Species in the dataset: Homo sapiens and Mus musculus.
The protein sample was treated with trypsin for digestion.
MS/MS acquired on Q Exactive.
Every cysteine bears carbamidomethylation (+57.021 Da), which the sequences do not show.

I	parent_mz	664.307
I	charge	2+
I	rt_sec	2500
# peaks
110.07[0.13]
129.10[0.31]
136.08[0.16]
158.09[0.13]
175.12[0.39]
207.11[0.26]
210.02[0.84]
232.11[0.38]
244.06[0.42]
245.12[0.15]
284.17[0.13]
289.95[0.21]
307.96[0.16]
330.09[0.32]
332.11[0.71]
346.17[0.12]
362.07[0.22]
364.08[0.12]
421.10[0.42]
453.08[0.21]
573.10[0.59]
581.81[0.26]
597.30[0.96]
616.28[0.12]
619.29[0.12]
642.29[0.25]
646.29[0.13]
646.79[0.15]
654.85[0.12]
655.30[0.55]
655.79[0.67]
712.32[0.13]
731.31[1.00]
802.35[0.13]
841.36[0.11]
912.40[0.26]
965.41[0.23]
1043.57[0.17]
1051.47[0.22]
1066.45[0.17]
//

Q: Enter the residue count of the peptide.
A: 11 residues long.

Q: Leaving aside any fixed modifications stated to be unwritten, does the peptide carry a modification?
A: No, nothing to report.

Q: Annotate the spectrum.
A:
m/z 175.12: y1
m/z 597.30: y5
m/z 712.32: y6
m/z 841.36: y7
m/z 912.40: y8
m/z 616.28: b5
m/z 731.31: b6
m/z 802.35: b7
m/z 965.41: b8
m/z 1066.45: b9
m/z 158.09: y1-NH3
m/z 245.12: y2-NH3
m/z 346.17: y3-NH3
m/z 1051.47: y9-NH3
m/z 232.11: a2
m/z 655.30: parent-H2O 2+
m/z 655.79: parent-NH3 2+
m/z 136.08: immonium Y

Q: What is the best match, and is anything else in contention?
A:
* CVRAEDAYTSR, confident, 99%

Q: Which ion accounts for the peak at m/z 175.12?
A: The peak at m/z 175.12 is y1: the last residue (R), charge 1+.

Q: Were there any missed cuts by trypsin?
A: No cut occurred after R3, so the count is 1.

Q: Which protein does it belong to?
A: Clustered mitochondria protein homolog (CLUH, O75153, Homo sapiens), residues 333 to 343; the same sequence is also encoded elsewhere (other genes: 1).